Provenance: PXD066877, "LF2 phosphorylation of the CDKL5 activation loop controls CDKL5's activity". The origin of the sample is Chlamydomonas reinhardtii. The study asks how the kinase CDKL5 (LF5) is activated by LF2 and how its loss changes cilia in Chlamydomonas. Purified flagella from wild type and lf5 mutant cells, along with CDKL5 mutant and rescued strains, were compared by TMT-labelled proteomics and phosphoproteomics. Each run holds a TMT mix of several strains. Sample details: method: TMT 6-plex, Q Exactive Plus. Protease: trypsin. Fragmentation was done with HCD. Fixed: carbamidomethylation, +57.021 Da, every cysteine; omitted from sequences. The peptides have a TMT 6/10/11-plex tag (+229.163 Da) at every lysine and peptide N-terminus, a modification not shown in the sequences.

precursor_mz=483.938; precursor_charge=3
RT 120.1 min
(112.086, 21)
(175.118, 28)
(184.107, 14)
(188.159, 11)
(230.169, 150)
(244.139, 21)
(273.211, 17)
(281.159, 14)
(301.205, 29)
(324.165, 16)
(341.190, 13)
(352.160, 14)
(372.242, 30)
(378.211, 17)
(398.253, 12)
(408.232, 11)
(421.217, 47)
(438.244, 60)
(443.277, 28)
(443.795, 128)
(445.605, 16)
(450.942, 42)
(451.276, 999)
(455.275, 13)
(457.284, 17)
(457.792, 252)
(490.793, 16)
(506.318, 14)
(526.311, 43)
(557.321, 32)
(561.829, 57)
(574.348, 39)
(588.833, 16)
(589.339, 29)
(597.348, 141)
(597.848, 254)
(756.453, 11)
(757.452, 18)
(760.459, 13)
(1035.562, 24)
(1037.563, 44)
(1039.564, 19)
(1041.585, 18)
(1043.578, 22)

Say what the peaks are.
112.086 immonium R-NH3; 175.118 y1; 230.169 tag ion; 244.139 y2-H3PO4; 273.211 a1; 301.205 b1; 341.190 y3-H3PO4; 372.242 b2; 398.253 y5-H3PO4++; 438.244 y4-H3PO4; 443.277 b3; 451.276 parent-H3PO4+++; 455.275 y6-H3PO4++; 457.792 b5++; 490.793 y7-H3PO4++; 506.318 b6++; 526.311 y8-H3PO4++; 557.321 b4

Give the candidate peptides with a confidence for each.
AAANKPPS[+79.9663]R, almost certain, 99%

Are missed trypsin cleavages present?
No missed sites.